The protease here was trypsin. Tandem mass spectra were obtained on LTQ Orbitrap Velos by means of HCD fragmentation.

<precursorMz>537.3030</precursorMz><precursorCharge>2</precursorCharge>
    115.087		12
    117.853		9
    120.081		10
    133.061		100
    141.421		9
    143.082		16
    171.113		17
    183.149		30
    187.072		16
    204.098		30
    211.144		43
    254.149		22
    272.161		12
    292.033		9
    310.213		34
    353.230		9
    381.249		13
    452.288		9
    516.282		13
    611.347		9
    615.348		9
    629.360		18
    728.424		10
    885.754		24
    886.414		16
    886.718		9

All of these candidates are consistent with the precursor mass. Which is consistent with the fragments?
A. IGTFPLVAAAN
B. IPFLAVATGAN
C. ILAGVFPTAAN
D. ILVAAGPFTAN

A, that is, IGTFPLVAAAN.

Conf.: confident
Ions assigned:
115.087 → AA-CO internal
120.081 → imm(F)
133.061 → y1
143.082 → AA internal
171.113 → b2
183.149 → PL-CO internal
187.072 → y2-NH3
204.098 → y2
211.144 → PL internal
254.149 → b3-H2O
272.161 → b3
310.213 → PLV internal
381.249 → PLVA internal
452.288 → PLVAA internal
516.282 → b5
611.347 → b6-H2O
629.360 → b6
728.424 → b7